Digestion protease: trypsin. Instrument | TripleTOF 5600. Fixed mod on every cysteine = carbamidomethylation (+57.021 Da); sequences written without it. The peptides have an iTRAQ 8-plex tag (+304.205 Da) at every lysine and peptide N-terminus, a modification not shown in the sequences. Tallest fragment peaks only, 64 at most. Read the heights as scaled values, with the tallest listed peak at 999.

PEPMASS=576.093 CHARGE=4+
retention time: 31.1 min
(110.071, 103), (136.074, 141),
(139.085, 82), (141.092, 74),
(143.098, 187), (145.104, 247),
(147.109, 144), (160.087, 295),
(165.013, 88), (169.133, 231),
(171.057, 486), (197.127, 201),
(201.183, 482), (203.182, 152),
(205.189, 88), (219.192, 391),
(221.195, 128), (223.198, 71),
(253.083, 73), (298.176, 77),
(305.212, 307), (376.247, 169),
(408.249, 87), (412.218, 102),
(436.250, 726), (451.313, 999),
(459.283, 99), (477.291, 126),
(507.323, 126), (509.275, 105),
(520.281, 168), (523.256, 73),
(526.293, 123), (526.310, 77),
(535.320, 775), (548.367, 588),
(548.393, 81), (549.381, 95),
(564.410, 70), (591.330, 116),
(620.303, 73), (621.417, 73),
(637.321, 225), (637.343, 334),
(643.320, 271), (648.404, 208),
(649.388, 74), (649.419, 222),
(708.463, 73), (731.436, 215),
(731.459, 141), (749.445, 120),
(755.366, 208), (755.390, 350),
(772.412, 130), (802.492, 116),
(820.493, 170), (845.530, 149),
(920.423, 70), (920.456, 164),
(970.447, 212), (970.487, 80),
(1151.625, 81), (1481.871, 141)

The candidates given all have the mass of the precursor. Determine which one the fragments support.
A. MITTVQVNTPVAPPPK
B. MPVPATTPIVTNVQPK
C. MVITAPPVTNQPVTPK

Select C (MVITAPPVTNQPVTPK).

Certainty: almost certain
Peak identities: 298.176 is internal-PVT, 305.212 is whole tag, 412.218 is internal-PVTN, 436.250 is b1+, 451.313 is y1+, 507.323 is a2+, 535.320 is b2+, 548.367 is y2+, 648.404 is b3+, 649.419 is y3+, 731.436 is b4-H2O+, 731.459 is y4-NH3+, 749.445 is b4+, 802.492 is b5-H2O+, 820.493 is b5+, 845.530 is y5+, 1481.871 is y11+